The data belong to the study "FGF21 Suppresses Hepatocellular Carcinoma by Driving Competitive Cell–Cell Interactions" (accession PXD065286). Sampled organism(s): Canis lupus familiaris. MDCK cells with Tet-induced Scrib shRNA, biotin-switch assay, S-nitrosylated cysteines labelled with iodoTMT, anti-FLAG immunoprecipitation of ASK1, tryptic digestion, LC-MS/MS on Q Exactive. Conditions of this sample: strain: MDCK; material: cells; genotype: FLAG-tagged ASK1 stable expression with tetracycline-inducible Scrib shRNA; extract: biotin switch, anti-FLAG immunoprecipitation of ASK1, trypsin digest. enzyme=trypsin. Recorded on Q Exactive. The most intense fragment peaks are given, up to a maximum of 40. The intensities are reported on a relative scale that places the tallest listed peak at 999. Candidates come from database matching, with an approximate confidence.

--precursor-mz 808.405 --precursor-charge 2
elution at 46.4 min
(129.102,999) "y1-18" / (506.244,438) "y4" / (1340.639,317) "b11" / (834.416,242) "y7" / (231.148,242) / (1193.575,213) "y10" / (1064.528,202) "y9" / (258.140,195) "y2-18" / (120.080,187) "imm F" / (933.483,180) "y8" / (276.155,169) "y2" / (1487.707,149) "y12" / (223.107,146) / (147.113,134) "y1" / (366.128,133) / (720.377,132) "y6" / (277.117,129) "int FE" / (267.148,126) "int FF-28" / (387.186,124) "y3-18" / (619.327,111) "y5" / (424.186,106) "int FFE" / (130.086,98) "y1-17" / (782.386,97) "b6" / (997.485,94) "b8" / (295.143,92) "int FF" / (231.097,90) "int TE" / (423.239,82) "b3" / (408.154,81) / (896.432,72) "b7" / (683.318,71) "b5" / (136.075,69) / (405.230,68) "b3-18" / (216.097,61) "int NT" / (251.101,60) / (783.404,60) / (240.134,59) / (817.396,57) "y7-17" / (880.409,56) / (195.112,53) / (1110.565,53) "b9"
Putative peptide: KFFEMVNTITEEK
Assignment confidence: 0.99
Mods: none
Chemical formula: C73H114N16O23S
Matched intensity: 84%
Bond coverage: 10 of 12
From protein: mitogen-activated protein kinase kinase kinase (MAP3K5, A0A8C0M897)
Organism: Canis lupus
Observed mass: 1614.795 Da